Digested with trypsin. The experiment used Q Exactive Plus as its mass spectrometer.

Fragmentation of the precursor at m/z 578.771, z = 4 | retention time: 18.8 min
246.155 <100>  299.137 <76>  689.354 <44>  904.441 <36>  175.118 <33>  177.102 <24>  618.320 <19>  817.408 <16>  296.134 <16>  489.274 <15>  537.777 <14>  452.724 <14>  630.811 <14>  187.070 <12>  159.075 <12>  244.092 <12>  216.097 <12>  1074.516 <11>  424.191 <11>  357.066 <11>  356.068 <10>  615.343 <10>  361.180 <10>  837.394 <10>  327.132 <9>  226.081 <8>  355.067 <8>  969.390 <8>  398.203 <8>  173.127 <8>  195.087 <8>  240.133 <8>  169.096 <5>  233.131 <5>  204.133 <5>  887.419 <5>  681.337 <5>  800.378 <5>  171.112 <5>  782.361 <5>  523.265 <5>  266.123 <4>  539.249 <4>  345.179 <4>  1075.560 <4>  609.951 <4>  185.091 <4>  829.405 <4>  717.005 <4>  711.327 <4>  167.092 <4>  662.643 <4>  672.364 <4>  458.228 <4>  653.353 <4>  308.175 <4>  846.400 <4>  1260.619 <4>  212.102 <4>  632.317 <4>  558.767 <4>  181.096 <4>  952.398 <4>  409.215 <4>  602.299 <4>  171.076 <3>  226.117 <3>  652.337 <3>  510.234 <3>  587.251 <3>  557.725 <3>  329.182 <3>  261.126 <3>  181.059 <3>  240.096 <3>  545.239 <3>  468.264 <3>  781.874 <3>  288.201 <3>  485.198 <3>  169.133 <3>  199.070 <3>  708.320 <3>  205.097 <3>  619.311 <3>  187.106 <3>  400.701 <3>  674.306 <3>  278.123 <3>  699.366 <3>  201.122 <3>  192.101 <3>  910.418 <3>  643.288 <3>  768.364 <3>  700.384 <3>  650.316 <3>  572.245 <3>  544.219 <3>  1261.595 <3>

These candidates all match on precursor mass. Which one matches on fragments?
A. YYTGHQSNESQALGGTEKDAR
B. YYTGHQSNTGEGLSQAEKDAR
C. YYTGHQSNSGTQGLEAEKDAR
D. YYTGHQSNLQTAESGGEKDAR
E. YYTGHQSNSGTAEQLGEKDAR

Candidate B: YYTGHQSNTGEGLSQAEKDAR.

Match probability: 99%
What each peak is:
y1	175.12
y2	246.16
y3	361.18
y3^2	181.10
y4	489.27
y5	618.32
y6	689.35
y6^2	345.18
y7	817.41
y7^2	409.22
y8	904.44
y8^2	452.72
y10^2	537.78
y11^2	602.30
y12	1260.62
y12^2	630.81
y13^2	681.34
y15^2	781.87
y17^3	609.95
y19^3	662.64
y20^3	717.01
b2	327.13
b4	485.20
y7-17	800.38
y7-17^2	400.70
y8-17	887.42
y16-17^2	837.39
a2	299.14
int TG	159.08
int GH-28	167.09
int GL	171.11
int LS-28	173.13
int GE	187.07
int GH	195.09
int LS	201.12
int QS	216.10
int GEG-18	226.08
int GEG	244.09
int HQ	266.12
int TGH-18	278.12
int TGH	296.13
int LSQ	329.18
int TGHQ	424.19